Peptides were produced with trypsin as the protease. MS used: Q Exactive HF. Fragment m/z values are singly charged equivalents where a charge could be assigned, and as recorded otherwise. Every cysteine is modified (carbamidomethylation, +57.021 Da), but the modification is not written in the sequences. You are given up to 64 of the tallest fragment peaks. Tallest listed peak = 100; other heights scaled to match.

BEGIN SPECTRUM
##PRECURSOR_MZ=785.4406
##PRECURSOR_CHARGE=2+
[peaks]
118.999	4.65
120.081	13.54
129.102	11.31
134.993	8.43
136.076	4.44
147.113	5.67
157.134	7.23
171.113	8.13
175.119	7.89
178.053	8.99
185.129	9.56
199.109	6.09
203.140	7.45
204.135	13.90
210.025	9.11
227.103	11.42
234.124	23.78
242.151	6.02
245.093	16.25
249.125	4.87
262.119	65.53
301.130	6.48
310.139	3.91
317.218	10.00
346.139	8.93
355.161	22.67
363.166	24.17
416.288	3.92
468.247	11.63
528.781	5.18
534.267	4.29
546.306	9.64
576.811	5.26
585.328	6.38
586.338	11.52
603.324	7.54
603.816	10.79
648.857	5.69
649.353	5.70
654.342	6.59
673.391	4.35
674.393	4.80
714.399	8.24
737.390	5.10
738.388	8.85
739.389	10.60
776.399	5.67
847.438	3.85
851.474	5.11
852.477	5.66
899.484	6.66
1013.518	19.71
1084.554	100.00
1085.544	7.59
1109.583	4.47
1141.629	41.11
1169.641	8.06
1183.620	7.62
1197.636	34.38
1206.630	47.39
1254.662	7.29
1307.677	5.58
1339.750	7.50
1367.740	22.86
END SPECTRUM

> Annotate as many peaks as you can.
120.081 [Imm-F]; 185.129 [y2-18]; 203.140 [y2]; 534.267 [b10-17^2]; 546.306 [b4]; 648.857 [b12^2]; 649.353 [b12^2 iso1]; 714.399 [b6]; 899.484 [b8]; 1013.518 [b9]; 1084.554 [b10]; 1169.641 [a11]; 1197.636 [b11]; 1339.750 [a13]; 1367.740 [b13]

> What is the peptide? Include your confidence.
FRELPAGQNAIVAIA
Conf.: very strong